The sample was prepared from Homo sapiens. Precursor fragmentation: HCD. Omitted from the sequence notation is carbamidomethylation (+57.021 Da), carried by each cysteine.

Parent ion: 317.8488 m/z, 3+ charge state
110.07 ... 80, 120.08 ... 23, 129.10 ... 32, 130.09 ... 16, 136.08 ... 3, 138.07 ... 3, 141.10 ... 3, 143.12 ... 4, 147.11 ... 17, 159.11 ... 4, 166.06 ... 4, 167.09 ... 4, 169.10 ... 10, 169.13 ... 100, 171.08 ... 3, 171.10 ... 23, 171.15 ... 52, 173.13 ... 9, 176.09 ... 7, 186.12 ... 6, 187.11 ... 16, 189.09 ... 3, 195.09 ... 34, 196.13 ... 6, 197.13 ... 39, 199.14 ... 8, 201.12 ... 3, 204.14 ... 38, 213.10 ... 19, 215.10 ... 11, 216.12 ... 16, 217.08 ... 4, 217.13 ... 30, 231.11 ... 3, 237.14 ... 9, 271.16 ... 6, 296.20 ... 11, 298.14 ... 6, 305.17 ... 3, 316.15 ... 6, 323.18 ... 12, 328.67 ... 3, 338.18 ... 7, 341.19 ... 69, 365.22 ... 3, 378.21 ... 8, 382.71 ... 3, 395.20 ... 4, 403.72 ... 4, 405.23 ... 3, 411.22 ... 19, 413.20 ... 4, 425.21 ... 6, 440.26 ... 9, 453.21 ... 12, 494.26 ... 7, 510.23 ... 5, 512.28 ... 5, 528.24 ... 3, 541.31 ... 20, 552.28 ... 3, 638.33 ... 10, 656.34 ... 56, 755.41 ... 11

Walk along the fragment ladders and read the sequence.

Converting the precursor at m/z 317.8488 (3+) to neutral mass gives 950.525 Da.

y fragments, read from the C-terminus, starting with one water and one proton (19.018):
y1 147.11: +128.09 = K
y2 204.14: +57.03 = G
y3 341.19: +137.05 = H
y4 440.26: +99.07 = V
y5 541.31: +101.05 = T
y6 656.34: +115.03 = D
y7 755.41: +99.07 = V
Difference between MH+ and the last y ion: 196.12 = possibly P + V

b-ion ladder, read starting at the N-terminus, from a single proton (1.007):
b2 197.13: +196.12 = possibly P + V
b3 296.20: +99.07 = V
b4 411.22: +115.02 = D
b5 512.28: +101.06 = T

Putting the steps together: (196.12 Da)VDTVHGK. This is not a full sequence.

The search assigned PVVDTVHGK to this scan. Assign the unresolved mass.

Gap 196.12 -> PV (196.121)
The peptide's calculated mass is 950.519 Da.

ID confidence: secure
Peak labels: a2 = 169.13 | immonium H = 110.07 | y3 = 341.19 | y6 = 656.34 | internal VV-CO = 171.15 | b2 = 197.13 | y2 = 204.14 | internal HG = 195.09 | y1-H2O = 129.10 | y3++ = 171.10 | y5 = 541.31 | b4 = 411.22 | y1 = 147.11 | y1-NH3 = 130.09 | y2-NH3 = 187.11 | internal DTVH = 453.21 | y3-H2O = 323.18 | internal VD = 215.10 | y7 = 755.41 | b3 = 296.20 | y6-H2O = 638.33 | y4 = 440.26 | internal VH = 237.14 | internal TV-CO = 173.13 | internal VV = 199.14 | y7++ = 378.21 | b5-H2O = 494.26 | internal TVH = 338.18 | internal VDT = 316.15 | y2-H2O = 186.12 | internal VDT-H2O = 298.14 | y5++ = 271.16 | b5 = 512.28 | internal DT = 217.08 | internal HG-CO = 167.09 | internal DT-CO = 189.09 | y6++ = 328.67 | internal TV = 201.12